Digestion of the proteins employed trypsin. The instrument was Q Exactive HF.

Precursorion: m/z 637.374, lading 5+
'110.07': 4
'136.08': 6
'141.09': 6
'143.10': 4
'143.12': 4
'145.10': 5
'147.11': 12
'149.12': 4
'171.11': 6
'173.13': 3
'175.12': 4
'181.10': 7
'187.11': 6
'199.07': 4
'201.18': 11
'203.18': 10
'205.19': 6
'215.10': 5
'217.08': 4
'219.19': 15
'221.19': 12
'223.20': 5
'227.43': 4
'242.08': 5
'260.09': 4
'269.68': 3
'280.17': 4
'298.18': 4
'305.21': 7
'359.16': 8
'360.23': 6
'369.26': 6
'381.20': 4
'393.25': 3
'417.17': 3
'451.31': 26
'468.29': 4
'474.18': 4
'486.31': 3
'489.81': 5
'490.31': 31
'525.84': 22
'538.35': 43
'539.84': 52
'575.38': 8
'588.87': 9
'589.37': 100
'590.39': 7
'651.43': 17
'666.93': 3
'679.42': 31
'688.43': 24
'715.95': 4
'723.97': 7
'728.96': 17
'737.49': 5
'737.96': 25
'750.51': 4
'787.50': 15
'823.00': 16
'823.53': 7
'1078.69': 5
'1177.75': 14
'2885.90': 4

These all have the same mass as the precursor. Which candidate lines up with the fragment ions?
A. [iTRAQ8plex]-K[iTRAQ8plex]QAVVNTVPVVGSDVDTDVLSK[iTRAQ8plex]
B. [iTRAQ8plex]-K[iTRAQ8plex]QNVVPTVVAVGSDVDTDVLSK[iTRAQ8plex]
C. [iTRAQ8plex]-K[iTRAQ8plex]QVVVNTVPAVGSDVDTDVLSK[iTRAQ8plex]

Pick B, [iTRAQ8plex]-K[iTRAQ8plex]QNVVPTVVAVGSDVDTDVLSK[iTRAQ8plex]. Matches among the b and y ions: 7 for A, 15 for B and 8 for C.

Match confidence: high
Explained peaks: 589.37 = b5^2, 539.84 = b4^2, 538.35 = y2, 490.31 = b3^2, 679.42 = b7-18^2, 451.31 = y1, 737.96 = b8^2, 688.43 = b7^2, 728.96 = b8-18^2, 651.43 = y3, 823.00 = b10^2, 787.50 = b9^2, 1177.75 = b5, 305.21 = intact tag, 369.26 = b1^2, 171.11 = int VA, 1078.69 = b4, 215.10 = int DV, 750.51 = y4, 217.08 = int DT, 199.07 = int DT-18, 260.09 = int GSD, 269.68 = y2^2